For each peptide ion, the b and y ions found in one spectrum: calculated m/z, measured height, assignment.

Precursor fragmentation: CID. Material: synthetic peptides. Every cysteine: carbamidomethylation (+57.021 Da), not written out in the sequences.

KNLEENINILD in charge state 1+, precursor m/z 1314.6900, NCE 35
485.272: 2 (b4);
614.314: 7 (b5);
728.357: 5 (b6);
830.425: 1 (y7);
841.441: 29 (b7);
955.484: 19 (b8);
1068.568: 85 (b9);
1072.552: 1 (y9);
1181.652: 100 (b10);
1186.595: 1 (y10)

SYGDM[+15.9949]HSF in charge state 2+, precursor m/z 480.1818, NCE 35
166.086: 6 (y1);
251.103: 24 (b2);
253.118: 1 (y2);
308.124: 2 (b3);
355.134: 4 (y6²⁺);
390.177: 1 (y3);
397.642: 19 (b7²⁺);
423.151: 4 (b4);
436.666: 9 (y7²⁺);
537.213: 5 (y4);
652.240: 4 (y5);
707.245: 2 (b6);
709.261: 100 (y6);
794.277: 4 (b7)

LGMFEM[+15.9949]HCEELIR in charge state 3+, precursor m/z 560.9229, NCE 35
171.113: 3 (b2);
175.119: 2 (y1);
288.203: 1 (y2);
302.153: 4 (b3);
401.287: 3 (y3);
410.205: 3 (y6²⁺);
431.683: 2 (b7²⁺);
449.222: 2 (b4);
478.735: 8 (y7²⁺);
511.698: 2 (b8²⁺);
530.330: 8 (y4);
552.252: 28 (y8²⁺);
576.220: 2 (b9²⁺);
578.264: 1 (b5);
616.774: 19 (y9²⁺);
640.741: 2 (b10²⁺);
659.372: 3 (y5);
690.308: 76 (y10²⁺);
697.283: 3 (b11²⁺);
725.300: 3 (b6);
753.825: 2 (b12²⁺);
755.828: 62 (y11²⁺);
784.339: 100 (y12²⁺);
819.403: 3 (y6);
862.359: 2 (b7);
956.462: 1 (y7)